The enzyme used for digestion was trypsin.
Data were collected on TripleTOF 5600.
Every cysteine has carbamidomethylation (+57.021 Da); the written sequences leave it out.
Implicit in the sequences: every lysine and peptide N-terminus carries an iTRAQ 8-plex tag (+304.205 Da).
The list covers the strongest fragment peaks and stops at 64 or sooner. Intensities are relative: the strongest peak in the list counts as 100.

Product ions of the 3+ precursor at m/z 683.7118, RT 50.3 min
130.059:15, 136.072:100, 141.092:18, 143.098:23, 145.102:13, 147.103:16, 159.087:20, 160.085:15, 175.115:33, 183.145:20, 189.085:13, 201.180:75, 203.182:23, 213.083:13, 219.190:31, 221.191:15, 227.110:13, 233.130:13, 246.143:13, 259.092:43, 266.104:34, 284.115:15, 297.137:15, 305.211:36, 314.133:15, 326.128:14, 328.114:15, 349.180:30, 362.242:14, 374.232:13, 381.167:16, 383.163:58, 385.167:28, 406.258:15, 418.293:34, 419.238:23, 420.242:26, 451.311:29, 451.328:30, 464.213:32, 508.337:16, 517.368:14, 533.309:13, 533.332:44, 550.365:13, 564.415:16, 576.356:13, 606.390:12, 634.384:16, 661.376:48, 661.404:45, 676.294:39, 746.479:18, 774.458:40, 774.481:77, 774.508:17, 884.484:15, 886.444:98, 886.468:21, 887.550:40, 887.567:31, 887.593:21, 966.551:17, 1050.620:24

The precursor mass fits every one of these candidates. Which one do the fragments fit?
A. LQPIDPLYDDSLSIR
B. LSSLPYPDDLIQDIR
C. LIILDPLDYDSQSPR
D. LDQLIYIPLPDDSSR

LDQLIYIPLPDDSSR, labeled D.

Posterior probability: 99%
Marked peaks: whole tag 305.211 | y3 349.180 | b1 418.293 | y4 464.213 | b2 533.332 | b3 661.376 | y6 676.294 | b4 774.458 | b5 887.550 | b6 1050.620